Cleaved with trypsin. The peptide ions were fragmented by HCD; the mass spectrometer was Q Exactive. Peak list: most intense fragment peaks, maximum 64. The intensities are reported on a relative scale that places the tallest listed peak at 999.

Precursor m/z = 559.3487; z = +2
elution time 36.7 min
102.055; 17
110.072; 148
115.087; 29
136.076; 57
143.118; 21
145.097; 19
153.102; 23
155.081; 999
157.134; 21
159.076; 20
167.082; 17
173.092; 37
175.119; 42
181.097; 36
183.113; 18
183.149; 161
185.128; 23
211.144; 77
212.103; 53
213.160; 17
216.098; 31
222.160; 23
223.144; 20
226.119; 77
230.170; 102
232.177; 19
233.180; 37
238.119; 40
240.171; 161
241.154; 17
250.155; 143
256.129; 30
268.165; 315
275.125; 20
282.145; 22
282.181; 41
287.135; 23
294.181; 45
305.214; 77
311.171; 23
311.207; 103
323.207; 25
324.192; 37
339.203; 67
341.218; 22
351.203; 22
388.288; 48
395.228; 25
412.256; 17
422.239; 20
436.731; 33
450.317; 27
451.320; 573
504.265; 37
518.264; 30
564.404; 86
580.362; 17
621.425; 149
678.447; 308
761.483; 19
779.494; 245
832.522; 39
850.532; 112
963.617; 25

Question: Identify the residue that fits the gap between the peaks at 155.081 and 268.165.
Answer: Gap 113.084: leucine or isoleucine (L/I), residue mass 113.084.

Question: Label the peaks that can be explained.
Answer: 451.320 (y1 +K[+304.2071]) | 564.404 (y2 +I) | 621.425 (y3 +G) | 678.447 (y4 +G) | 779.494 (y5 +T) | 850.532 (y6 +A) | 963.617 (y7 +L) | 155.081 (b2 +GP) | 268.165 (b3 +L) | 339.203 (b4 +A) | 761.483 (y5-H2O) | 832.522 (y6-H2O) | 250.155 (b3-H2O) | 422.239 (b5-H2O) | 240.171 (a3) | 311.207 (a4) | 145.097 (int AT-CO) | 157.134 (int LA-CO) | 159.076 (int TG) | 173.092 (int AT) | 183.149 (int PL-CO) | 185.128 (int LA) | 211.144 (int PL) | 216.098 (int TGG) | 282.181 (int PLA) | 287.135 (int ATGG) | 305.214 (whole tag)

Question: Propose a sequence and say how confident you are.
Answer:
1) GPLATGGIK[+304.2071], secure, 99%

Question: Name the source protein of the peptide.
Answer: Translation machinery-associated protein 7B (TMA7B, A0A024R1R8), residues 51 to 59 (other genes whose proteins hold it: 1).

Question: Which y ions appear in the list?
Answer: y1, y2, y3, y4, y5, y6 and y7.

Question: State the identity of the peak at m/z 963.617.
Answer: m/z 963.617 is y7: the last 7 residues (LATGGIK), charge 1+.

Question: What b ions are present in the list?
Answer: b2, b3 and b4.